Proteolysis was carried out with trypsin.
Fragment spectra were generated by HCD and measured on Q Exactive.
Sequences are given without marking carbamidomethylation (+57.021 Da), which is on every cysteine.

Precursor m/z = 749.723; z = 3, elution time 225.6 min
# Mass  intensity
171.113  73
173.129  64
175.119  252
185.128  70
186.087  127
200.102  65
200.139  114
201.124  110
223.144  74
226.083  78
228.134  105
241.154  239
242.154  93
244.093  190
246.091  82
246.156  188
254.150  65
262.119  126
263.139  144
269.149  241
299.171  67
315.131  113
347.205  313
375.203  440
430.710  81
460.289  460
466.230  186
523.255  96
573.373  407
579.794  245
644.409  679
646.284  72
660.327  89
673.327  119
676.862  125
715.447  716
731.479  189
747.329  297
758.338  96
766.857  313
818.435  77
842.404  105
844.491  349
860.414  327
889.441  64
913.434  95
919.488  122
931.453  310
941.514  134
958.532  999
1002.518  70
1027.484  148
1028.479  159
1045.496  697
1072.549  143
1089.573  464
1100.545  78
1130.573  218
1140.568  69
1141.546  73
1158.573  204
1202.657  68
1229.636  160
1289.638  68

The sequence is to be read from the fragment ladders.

Precursor m/z = 749.723, charge = 3+, neutral mass = 2246.147 Da.

The y ladder begins at 19.018 (water plus a proton) and is read from the C-terminus:
y1 175.119: +156.101 = R
y2 246.156: +71.037 = A
y3 347.205: +101.049 = T
y4 460.289: +113.084 = L/I
y5 573.373: +113.084 = L/I
y6 644.409: +71.036 = A
y7 715.447: +71.038 = A
y8 844.491: +129.044 = E
y9 958.532: +114.041 = N
y10 1089.573: +131.041 = M
y11 1202.657: +113.084 = L/I
What remains between the final y ion and the whole peptide (MH+)? 1044.50 = a gap, left open

The b ladder begins at 1.007 (a proton) and is read from the N-terminus:
b? 747.329: +746.322 = a gap, left open
b? 860.414: +113.085 = L/I
b? 931.453: +71.039 = A
b? 1045.496: +114.043 = N
b? 1158.573: +113.077 = L/I

From these steps alone: <746.322>LANLMNEAALLTAR. I and L are not distinguished.

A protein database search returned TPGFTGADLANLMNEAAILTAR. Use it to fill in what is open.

746.322 Da is TPGFTGAD, whose residues add up to 746.324.
The peptide's calculated mass is 2246.137 Da.

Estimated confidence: 99%
Assigned peaks:
- y9, 958.532
- y7, 715.447
- b11, 1045.496
- y6, 644.409
- y10, 1089.573
- y4, 460.289
- y5, 573.373
- y8, 844.491
- b9, 860.414
- y3, 347.205
- b10, 931.453
- b8, 747.329
- y1, 175.119
- b12, 1158.573
- internal-NE, 244.093
- y2, 246.156
- b11-NH3, 1028.479
- b11-H2O, 1027.484
- y10-NH3, 1072.549
- y9-NH3, 941.514
- internal-AN, 186.087
- internal-NEA, 315.131
- b9-H2O, 842.404
- a3, 228.134
- b10-H2O, 913.434
- internal-MN, 246.091
- internal-NE-H2O, 226.083
- a2, 171.113
- b12-NH3, 1141.546
- internal-LA, 185.128
- b12-H2O, 1140.568
- y11, 1202.657
- internal-LAN, 299.171